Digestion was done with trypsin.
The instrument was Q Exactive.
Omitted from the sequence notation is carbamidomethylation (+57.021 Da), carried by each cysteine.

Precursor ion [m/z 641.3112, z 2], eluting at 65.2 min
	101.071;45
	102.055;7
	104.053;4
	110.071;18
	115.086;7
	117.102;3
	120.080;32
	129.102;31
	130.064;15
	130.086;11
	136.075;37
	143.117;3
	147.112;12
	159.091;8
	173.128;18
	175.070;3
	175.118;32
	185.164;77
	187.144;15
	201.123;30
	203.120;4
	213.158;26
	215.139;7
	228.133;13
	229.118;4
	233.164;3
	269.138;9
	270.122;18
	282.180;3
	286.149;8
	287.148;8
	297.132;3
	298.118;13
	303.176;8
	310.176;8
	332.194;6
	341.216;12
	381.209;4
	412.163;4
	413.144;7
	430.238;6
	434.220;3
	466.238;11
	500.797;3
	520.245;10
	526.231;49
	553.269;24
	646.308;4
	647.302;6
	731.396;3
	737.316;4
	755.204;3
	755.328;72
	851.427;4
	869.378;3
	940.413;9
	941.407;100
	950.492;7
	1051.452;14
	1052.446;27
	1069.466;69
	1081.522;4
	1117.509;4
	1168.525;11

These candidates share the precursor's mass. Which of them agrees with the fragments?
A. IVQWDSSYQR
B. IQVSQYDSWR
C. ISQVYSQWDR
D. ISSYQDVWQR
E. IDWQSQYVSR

Candidate A: IVQWDSSYQR.

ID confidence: near certain
Ion assignments:
101.071,Q immonium
136.075,Y immonium
159.091,W immonium
175.070,SS internal
175.118,y1
185.164,a2
213.158,b2
228.133,VQ internal
286.149,y2-NH3
303.176,y2
341.216,b3
466.238,y3
526.231,y8-H2O^2
553.269,y4
737.316,y6-H2O
755.328,y6
941.407,y7
1051.452,y8-H2O
1052.446,y8-NH3
1069.466,y8
1168.525,y9